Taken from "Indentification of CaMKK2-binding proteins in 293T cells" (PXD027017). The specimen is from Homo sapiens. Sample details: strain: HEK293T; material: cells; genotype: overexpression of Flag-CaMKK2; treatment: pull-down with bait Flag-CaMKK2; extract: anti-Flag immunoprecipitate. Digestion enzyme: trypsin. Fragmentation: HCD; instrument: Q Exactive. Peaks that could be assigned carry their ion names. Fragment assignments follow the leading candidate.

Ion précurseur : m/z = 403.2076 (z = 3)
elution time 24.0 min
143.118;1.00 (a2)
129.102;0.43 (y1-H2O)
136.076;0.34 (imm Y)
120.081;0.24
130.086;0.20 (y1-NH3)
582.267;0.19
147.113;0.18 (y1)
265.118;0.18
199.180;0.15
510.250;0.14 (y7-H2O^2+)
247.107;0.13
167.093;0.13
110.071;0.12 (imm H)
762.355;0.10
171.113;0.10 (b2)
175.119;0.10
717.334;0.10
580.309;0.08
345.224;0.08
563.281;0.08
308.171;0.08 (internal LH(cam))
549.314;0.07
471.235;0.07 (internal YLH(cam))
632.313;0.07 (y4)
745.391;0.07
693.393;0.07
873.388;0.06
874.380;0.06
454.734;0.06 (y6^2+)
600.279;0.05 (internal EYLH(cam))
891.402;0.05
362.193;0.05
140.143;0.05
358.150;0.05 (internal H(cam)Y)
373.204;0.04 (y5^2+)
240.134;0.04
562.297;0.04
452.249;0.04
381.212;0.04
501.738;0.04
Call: GIEYLH(cam)YQK
P(correct): 0.70